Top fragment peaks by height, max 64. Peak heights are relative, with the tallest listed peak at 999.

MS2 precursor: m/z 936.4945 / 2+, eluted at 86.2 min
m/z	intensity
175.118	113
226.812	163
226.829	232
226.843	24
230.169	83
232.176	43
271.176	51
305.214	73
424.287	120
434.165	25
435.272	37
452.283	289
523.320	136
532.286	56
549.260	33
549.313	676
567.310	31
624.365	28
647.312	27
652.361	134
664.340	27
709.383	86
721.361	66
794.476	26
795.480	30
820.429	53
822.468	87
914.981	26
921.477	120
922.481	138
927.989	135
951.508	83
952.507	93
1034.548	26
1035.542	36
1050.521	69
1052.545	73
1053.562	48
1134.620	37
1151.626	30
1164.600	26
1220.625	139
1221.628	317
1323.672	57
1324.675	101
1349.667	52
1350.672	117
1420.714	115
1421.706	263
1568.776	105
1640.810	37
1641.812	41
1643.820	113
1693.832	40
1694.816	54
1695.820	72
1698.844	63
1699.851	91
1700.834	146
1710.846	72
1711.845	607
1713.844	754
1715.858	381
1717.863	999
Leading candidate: (tmtpro)-FAEGLETVGDNFLR
Estimated probability: 0.99
Monoisotopic mass: 1870.9750 Da
Error: -0.3 ppm
Intensity explained: 36%
Precursor neutral mass: 1870.974 Da
Order taken from the database: F12-L13
Explained peaks:
175.118	y_1
271.176	y_2-NH3
305.214	whole tag
424.287	a_1
434.165	int(GDNF)
435.272	y_3
452.283	b_1
523.320	b_2
532.286	y_4-NH3
549.313	y_4
624.365	a_3
647.312	y_5-NH3
652.361	b_3
664.340	y_5
709.383	b_4
721.361	y_6
794.476	a_5
820.429	y_7
822.468	b_5
921.477	y_8
922.481	y_8 M+1
951.508	b_6
952.507	b_6 M+1
1034.548	b_7-H2O
1050.521	y_9
1151.626	b_8
1220.625	y_11
1323.672	b_10
1349.667	y_12
1420.714	y_13

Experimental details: Protease: trypsin. Acquisition was done on Orbitrap Fusion Lumos.